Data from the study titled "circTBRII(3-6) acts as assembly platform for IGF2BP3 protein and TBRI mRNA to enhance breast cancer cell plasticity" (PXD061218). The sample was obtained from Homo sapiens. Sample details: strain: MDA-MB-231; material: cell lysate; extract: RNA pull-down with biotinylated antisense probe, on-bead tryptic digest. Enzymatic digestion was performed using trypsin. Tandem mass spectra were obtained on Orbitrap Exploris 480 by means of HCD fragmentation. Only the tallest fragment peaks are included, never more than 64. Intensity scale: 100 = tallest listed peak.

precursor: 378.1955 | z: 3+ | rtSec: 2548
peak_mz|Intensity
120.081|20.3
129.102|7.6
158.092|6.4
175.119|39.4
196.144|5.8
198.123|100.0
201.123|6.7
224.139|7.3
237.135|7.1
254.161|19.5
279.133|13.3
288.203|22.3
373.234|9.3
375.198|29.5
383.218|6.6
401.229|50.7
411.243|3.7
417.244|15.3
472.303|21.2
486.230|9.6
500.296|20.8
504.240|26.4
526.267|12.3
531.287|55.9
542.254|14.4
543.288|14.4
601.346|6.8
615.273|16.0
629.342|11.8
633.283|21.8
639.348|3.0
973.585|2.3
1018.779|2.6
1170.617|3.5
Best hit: RPFVEEAER, probability 99%
Elemental formula: C49H77N15O16
Mass error: -2.3 ppm
Intensity explained: 53%
Bond coverage: 6 of 8
Identified fragments:
- b3, 401.229
- y1, 175.119
- y3, 375.198
- y4, 504.240
- y5, 633.283
- a4, 472.303
- b4, 500.296
- imm. F, 120.081
- b2, 254.161
- y5-H2O, 615.273
- b5, 629.342
- y4-H2O, 486.230
- a3, 373.234
- b2-NH3, 237.135
- a5, 601.346
- b3-H2O, 383.218
- y1-NH3, 158.092